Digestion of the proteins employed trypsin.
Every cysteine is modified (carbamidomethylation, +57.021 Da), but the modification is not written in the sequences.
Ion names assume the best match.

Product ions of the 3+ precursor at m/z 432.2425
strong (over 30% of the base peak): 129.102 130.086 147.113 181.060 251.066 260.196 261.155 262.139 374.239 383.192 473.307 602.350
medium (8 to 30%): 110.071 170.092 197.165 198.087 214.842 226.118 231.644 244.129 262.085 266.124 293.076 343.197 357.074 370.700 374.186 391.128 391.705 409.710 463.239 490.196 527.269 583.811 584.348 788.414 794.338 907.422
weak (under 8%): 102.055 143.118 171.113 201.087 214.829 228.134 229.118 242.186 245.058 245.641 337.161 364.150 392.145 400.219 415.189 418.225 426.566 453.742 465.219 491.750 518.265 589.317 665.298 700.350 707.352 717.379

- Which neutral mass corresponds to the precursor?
  It comes to 1293.706 Da, via (m/z − 1.00728) × 3.

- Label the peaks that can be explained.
  102.055 immonium E
110.071 immonium H
129.102 y1-H2O
130.086 y1-NH3
147.113 y1
242.186 b2
245.641 b5-NH3++
260.196 y2
266.124 int AGH
337.161 int HAQ
409.710 b8-NH3++
418.225 b8++
426.566 precursor-NH3+++
453.742 b9++
463.239 y8++
491.750 y9++
518.265 b10++
527.269 y10++
583.811 y11++
589.317 y5
700.350 y6-NH3
717.379 y6
788.414 y7

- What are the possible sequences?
  KIAGHAQEAEIK [very strong, 99%]

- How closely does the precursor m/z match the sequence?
  The calculated m/z is 432.2420, so the error is +1.2 ppm.